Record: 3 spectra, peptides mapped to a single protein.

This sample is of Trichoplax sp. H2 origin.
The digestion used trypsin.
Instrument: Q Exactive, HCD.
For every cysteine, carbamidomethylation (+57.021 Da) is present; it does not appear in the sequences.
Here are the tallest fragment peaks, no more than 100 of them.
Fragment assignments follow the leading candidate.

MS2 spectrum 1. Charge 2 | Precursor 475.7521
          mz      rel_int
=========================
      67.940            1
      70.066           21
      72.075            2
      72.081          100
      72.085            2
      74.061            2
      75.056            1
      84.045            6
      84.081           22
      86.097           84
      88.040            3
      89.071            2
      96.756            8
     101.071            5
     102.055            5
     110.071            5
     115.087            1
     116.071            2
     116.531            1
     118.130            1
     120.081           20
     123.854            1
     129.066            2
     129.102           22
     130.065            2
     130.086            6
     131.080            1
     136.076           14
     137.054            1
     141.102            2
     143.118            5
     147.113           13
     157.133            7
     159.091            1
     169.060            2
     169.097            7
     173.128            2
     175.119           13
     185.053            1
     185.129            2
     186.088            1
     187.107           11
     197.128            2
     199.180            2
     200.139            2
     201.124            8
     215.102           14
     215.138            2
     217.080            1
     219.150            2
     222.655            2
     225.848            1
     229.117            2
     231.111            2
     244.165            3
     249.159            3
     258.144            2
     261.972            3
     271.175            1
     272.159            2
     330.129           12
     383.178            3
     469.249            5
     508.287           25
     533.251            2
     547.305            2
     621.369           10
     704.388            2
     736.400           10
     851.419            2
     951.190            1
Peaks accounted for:
  72.08 imm. V
  86.10 imm. L/I
  88.04 imm. D
  136.08 imm. Y
  175.12 y1
  187.11 a2
  201.12 internal-DI-CO
  215.10 b2
  229.12 internal-DI
  271.18 y2-NH3
  330.13 b3
  508.29 y4
  621.37 y5
  736.40 y6
  851.42 y7
Match: VDDIGYIR
Confidence in the match: fairly confident

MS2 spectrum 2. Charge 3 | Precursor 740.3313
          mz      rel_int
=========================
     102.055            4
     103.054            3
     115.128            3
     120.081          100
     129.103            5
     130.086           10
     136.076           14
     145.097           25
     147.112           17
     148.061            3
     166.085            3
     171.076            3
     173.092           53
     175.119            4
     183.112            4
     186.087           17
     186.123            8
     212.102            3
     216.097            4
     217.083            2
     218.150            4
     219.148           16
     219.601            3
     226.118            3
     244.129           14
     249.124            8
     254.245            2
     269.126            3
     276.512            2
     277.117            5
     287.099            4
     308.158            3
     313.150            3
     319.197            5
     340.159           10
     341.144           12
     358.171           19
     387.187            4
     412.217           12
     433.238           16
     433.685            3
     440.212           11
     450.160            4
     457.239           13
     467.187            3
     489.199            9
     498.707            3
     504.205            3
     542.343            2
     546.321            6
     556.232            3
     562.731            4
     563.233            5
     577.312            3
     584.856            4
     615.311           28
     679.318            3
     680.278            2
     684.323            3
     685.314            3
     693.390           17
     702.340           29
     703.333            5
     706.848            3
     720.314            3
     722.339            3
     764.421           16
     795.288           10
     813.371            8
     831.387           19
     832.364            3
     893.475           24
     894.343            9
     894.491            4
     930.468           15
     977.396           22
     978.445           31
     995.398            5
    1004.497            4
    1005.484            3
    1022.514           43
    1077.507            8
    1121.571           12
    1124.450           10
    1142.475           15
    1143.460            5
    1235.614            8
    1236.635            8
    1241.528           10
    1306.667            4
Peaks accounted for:
  102.06 imm. E
  120.08 imm. F
  129.10 y1-H2O
  130.09 y1-NH3
  147.11 y1
  212.10 internal-PN
  217.08 b2
  249.12 internal-TF
  277.12 internal-FE
  308.16 y5++
  340.16 internal-PNQ
  387.19 y3-NH3
  489.20 b9-H2O++
  562.73 b10-H2O++
  563.23 b10-NH3++
  615.31 y5
  684.32 y6-H2O
  685.31 y6-NH3
  702.34 y6
  795.29 b7
  813.37 y7-H2O
  831.39 y7
  894.34 b8
  977.40 b9-H2O
  978.45 y8
  995.40 b9
  1077.51 y9
  1124.45 b10-H2O
  1142.48 b10
  1241.53 b11
Match: SEDHPDNVTFVFESPNQEK
Confidence in the match: confident
Looks chimeric with: TAANVEEAFINTAK [z=2] - b2 173.09, y2 218.15, b3 244.13, y3 319.20, b4 358.17, y4 433.24, b5 457.24, y5 546.32, y6 693.39, y8 893.48, y9 1022.51, y12 1306.67

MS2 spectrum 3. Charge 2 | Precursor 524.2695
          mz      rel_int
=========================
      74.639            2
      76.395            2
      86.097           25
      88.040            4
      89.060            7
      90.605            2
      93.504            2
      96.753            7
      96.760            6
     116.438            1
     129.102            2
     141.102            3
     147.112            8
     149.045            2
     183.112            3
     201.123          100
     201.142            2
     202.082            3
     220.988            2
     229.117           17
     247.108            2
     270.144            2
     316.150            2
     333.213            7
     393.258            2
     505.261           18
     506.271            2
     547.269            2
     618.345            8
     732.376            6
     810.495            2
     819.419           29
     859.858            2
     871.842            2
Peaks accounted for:
  86.10 imm. L/I
  88.04 a1
  129.10 y1-H2O
  147.11 y1
  201.12 a2
  202.08 internal-SN
  229.12 b2
  316.15 b3
  333.21 y3
  505.26 y5
  618.35 y6
  819.42 y8
Match: DLSNIGDSVK
Confidence in the match: confident

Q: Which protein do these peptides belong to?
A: DNA sliding clamp PCNA (TRIADDRAFT_50695, B3S4Q9, Trichoplax adhaerens).

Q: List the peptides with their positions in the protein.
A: SEDHPDNVTFVFESPNQEK (92-110), DLSNIGDSVK (150-159), VDDIGYIR (241-248).

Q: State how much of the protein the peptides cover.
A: 37 of 261 residues covered (14%).